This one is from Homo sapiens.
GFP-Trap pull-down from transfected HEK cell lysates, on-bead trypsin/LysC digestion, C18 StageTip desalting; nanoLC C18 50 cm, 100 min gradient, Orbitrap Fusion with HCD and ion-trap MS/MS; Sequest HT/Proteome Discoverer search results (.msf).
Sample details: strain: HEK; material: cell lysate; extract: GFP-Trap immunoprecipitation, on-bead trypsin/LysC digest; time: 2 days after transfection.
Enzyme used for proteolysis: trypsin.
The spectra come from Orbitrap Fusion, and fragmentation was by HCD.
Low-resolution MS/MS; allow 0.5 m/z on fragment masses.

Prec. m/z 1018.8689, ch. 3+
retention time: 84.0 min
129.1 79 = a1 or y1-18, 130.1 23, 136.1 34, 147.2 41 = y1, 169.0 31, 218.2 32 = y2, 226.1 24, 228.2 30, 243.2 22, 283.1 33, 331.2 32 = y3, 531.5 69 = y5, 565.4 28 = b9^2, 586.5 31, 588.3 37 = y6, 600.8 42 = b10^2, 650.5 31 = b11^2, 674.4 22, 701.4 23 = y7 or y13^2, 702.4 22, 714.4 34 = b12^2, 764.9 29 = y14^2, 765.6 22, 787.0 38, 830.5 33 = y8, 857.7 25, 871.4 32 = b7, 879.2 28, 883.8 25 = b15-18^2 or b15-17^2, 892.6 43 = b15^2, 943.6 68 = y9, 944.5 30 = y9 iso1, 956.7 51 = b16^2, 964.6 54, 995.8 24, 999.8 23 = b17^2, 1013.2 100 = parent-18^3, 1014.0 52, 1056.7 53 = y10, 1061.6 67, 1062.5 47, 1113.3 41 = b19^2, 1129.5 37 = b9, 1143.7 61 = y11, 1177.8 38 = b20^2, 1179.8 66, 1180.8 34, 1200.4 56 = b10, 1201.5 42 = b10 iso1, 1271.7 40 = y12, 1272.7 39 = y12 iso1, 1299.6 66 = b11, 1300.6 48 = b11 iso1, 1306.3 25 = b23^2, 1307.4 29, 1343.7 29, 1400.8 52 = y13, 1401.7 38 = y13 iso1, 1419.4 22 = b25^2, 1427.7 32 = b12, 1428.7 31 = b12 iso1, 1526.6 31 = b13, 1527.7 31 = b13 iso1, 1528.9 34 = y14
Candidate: RDIQENDEEAVQVKEQSILELGSLLAK [99%]
PTMs: none | Molecular formula: C130H220N36O48 | Monoisotopic mass: 3053.5881 Da | Protein's organism: Homo sapiens | Stretches of unproven order: R1-D7